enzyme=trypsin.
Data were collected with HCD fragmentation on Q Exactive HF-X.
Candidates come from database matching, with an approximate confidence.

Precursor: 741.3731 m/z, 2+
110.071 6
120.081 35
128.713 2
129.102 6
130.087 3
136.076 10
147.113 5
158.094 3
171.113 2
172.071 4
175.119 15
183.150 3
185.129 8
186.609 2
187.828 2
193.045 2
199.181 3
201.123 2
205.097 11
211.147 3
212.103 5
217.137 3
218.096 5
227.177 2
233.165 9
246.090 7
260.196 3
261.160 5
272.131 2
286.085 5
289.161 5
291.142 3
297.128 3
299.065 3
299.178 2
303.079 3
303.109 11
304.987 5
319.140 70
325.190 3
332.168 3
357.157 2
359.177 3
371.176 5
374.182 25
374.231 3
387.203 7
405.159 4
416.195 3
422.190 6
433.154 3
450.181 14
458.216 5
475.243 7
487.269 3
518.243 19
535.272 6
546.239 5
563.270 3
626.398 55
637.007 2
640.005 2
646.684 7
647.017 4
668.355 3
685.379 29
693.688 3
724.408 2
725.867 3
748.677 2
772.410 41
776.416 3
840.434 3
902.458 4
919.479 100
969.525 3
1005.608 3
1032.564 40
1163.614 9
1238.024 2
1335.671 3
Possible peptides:
1) FGNMIFSPIWNR | secure
Modified residues: none
Molecular formula: C70H100N18O16S
Calculated monoisotopic mass: 1480.7285 Da
Error: +2.1 ppm
Explained intensity: 61%
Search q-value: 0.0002
Neutral mass: 1480.732 Da
Interpreted peaks: 919.479 -> y7; 319.140 -> b3; 772.410 -> y6; 1032.564 -> y8; 120.081 -> immonium F; 685.379 -> y5; 175.119 -> y1; 450.181 -> b4; 205.097 -> b2; 233.165 -> internal-IF-CO; 1163.614 -> y9; 475.243 -> y3; 246.090 -> internal-NM; 535.272 -> a5; 218.096 -> internal-NM-CO; 261.160 -> internal-IF; 458.216 -> y3-NH3; 546.239 -> b5-NH3; 289.161 -> y2; 172.071 -> internal-GN; 902.458 -> y7-NH3; 668.355 -> y5-NH3; 433.154 -> b4-NH3; 359.177 -> internal-NMI; 563.270 -> b5; 416.195 -> internal-GNMI; 291.142 -> a3; 158.094 -> y1-NH3